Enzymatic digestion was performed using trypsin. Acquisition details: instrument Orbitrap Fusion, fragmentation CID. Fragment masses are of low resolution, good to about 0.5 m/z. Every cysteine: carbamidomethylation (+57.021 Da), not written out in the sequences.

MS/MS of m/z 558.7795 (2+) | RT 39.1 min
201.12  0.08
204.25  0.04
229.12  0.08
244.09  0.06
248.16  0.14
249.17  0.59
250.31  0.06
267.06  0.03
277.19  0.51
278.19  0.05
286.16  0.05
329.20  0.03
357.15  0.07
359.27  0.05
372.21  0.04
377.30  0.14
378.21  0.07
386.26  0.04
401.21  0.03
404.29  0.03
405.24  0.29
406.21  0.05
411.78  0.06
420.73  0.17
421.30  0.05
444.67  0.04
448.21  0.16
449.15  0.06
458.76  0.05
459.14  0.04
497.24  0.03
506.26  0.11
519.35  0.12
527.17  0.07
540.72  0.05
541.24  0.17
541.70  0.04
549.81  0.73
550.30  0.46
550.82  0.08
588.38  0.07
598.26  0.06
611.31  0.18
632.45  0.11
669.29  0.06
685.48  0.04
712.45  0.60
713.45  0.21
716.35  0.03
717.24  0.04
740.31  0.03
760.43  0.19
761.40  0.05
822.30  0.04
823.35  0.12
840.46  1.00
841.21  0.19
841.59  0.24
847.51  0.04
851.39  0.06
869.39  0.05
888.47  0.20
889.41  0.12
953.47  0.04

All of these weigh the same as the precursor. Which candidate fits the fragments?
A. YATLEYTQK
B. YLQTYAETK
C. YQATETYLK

B, that is, YLQTYAETK.

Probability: 0.99
Fragment assignments: y2 248.16; y4 448.21; y5 611.31; y6 712.45; y7 840.46; y7++ 420.73; b2 277.19; b3 405.24; b4 506.26; b5 669.29; b6 740.31; b7 869.39; y3-H2O 359.27; y7-NH3 823.35; b7-H2O 851.39; a2 249.17; y3 or a3 377.30; parent-H2O++ 549.81; b3 iso1 406.21; y4 iso1 449.15; y6 iso1 713.45